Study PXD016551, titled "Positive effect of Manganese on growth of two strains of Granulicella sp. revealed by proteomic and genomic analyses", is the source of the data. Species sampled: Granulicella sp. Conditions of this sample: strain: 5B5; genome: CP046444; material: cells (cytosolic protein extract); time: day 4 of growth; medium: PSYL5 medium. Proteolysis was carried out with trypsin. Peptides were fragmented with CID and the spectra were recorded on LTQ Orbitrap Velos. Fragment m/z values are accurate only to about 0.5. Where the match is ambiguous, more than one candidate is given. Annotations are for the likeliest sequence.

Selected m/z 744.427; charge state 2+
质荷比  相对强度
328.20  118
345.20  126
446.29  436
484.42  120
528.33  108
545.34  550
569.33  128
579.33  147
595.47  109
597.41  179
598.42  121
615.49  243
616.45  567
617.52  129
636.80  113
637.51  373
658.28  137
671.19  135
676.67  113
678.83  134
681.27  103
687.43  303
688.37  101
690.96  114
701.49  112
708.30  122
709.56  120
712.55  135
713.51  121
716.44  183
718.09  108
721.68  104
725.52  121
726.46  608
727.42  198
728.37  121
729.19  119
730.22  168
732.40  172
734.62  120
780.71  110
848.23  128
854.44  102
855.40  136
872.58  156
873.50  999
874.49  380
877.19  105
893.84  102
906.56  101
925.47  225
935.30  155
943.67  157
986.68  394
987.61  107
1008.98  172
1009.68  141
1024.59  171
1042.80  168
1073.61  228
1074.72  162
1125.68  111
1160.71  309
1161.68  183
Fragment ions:
  328.20 b3
  345.20 y3
  446.29 y4
  484.42 b5-H2O
  545.34 y5
  597.41 b6-H2O
  615.49 b6
  616.45 y6
  617.52 y6 M+1
  637.51 y13²⁺
  687.43 y7
  688.37 y7 M+1
  726.46 b7-H2O
  727.42 b7-H2O M+1
  854.44 b9-H2O
  872.58 b9
  873.50 y9
  874.49 y9 M+1
  925.47 b10-H2O
  943.67 b10
  986.68 y10
  987.61 y10 M+1
  1024.59 b11-H2O
  1042.80 b11
  1073.61 y11
  1074.72 y11 M+1
  1125.68 b12-H2O
  1160.71 y12
  1161.68 y12 M+1
Putative IDs:
1) TLLSSIEGAAVTAVR | near certain, 99%
Modifications: none; Formula: C64H114N18O22; Calculated monoisotopic mass: 1486.8355 Da; Share of listed intensity explained: 64%; Backbone bonds with an ion: 10 of 14; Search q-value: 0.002